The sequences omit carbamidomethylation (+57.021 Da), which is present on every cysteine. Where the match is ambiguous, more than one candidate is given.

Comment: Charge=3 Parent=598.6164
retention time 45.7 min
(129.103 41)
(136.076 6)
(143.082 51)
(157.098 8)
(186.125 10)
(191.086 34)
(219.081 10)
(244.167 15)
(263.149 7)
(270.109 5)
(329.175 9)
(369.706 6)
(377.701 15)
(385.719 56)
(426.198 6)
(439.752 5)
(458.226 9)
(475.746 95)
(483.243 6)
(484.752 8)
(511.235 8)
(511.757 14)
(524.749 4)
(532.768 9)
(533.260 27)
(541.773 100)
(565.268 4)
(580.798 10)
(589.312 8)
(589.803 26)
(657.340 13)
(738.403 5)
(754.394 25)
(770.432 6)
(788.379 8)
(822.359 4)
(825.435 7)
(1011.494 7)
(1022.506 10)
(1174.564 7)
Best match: SMDTGKYGEAPPNMAPK, 90%
Mass error: +8.3 ppm; Cleavages seen: 7 of 16; From protein: Cysteine and glycine-rich protein (muscle Lim 1.2, I2G9D7); Residues: 82-98; Observed mass: 1792.827 Da; Specificity: one end was not made by the enzyme
Peak annotations: 129.103 -> y1-H2O, 136.076 -> Y immonium, 191.086 -> a2, 219.081 -> b2, 244.167 -> y2, 329.175 -> y6++, 377.701 -> y7++, 511.235 -> internal-PPNMA, 657.340 -> y6, 754.394 -> y7, 788.379 -> y15++, 822.359 -> b8-H2O, 825.435 -> y8, 1011.494 -> y10, 1174.564 -> y11

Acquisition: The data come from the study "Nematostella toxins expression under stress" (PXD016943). The sample was obtained from Nematostella vectensis. Conditions of this sample: material: whole polyps (3 females pooled); strain: North Carolina population; treatment: control (20 °C, normal conditions). Proteins were digested with trypsin. The peptide ions were fragmented by HCD; the mass spectrometer was Q Exactive.